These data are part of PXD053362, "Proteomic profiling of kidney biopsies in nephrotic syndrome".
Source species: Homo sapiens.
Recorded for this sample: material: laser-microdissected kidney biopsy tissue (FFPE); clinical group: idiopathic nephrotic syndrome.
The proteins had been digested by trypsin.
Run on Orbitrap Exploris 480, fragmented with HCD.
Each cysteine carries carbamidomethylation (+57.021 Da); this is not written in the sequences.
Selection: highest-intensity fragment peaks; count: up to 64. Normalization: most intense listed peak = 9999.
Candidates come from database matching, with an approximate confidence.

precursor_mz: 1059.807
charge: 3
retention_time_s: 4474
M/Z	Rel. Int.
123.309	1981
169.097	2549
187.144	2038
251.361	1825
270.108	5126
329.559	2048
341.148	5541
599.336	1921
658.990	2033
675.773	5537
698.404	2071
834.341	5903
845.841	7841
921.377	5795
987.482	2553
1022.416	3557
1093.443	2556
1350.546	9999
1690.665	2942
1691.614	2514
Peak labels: 834.341 [y8]; 921.377 [y9 +S]; 1022.416 [y10 +T]; 1093.443 [y11 +A]; 1350.546 [y13 +PC]; 675.773 [y13++]; 1690.665 [y17]; 845.841 [y17++]; 987.482 [b9]; 187.144 [a2]; 169.097 [internal AP]; 270.108 [internal PGD]; 341.148 [internal APGD]
Candidate: TLSLTDINELVCGAPGDAPCATSPCGGAGCR
ID confidence: 60%
Could also be: other (confidence 40%)
Neutral mass: 3176.399 Da